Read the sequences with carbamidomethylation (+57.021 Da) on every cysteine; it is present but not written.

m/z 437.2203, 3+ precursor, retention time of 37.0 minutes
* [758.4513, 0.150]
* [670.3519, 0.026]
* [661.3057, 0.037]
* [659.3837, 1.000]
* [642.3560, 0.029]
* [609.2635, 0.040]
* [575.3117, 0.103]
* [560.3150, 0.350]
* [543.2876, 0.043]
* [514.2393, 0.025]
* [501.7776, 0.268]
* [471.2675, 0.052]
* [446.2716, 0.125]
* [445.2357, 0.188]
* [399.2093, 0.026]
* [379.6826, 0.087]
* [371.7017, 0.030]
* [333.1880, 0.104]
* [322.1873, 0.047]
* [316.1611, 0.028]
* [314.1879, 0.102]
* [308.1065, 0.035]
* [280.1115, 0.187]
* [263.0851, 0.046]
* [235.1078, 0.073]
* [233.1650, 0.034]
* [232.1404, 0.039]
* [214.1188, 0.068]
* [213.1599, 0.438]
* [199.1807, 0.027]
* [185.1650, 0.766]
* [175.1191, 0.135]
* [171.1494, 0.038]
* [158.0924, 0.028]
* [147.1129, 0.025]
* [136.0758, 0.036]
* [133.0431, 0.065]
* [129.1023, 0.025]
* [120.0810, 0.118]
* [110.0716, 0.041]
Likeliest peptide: CFIFDRPAQR - high, 99%
Modifications: only the fixed ones; Explained intensity: 26%; Backbone bonds with an ion: 7 of 9; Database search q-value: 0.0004; From protein: Guanylate-binding protein 2 (Gbp2, Q9Z0E6); Position in protein: 233-242; Measured neutral mass: 1308.639 Da; Residues whose order the peaks leave open: P7-Q9
Explained peaks: y1 +R 175.12, y4 +PAQ 471.27, y5++ +R 314.19, y6++ +D 371.70, y7++ +F 445.24, y8++ +I 501.78, y9++ +F 575.31, b2 +CF 308.11, y1-NH3 158.09, a1 133.04, a2 280.11, imm. F 120.08
Likely also present: IVVNLTGR/2 at m/z 436.27, with b2 213.16, y2 232.14, y3 333.19, y4 446.27, y5 560.32, y6 659.38, y7 758.45

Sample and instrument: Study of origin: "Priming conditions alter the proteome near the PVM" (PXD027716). Sample origin: Mus musculus. Conditions of this sample: strain: T. gondii ME49 expressing GFP and luciferase; material: bone marrow-derived dendritic cells; treatment: Toxoplasma gondii infection; time: 2 h post-infection. Enzyme: trypsin. Which instrument and fragmentation? Q Exactive HF and HCD.